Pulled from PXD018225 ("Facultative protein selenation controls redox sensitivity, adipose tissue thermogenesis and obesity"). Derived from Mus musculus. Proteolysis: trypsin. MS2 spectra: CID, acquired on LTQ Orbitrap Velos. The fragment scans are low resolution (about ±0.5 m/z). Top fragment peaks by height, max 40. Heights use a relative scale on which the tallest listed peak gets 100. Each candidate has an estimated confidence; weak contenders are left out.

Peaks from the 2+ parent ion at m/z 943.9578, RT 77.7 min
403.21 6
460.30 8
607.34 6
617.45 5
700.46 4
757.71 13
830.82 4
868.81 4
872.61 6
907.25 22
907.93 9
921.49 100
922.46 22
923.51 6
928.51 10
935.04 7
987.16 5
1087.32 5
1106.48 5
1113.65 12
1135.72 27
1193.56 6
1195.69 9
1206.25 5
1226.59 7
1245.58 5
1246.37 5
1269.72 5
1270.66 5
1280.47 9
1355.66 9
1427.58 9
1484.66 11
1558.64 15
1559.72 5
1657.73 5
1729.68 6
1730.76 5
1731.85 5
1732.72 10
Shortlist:
1. (+229.16)-VMFSSFGQIEEC(+125.05)R: 99%
PTMs: a TMT 6/10/11-plex tag on the N-terminus and N-ethylmaleimide on C12 | Molecular formula: C80[13C]4H128N19[15N]O25S2 | Theoretical neutral mass: 1885.8905 Da | Precursor mass error: +5.6 ppm | Explained intensity: 30% | Neutral mass: 1885.901 Da | Residues the ladder does not order: G7-Q8, C12-R13
Fragment annotation: 403.21 -> y2, 1106.48 -> y8, 1193.56 -> y9, 1280.47 -> y10, 1427.58 -> y11, 1558.64 -> y12, 460.30 -> b2, 607.34 -> b3, 928.51 -> b6, 1113.65 -> b8, 1226.59 -> b9, 1355.66 -> b10, 1484.66 -> b11, 935.04 -> precursor-H2O++, 1559.72 -> y12 iso1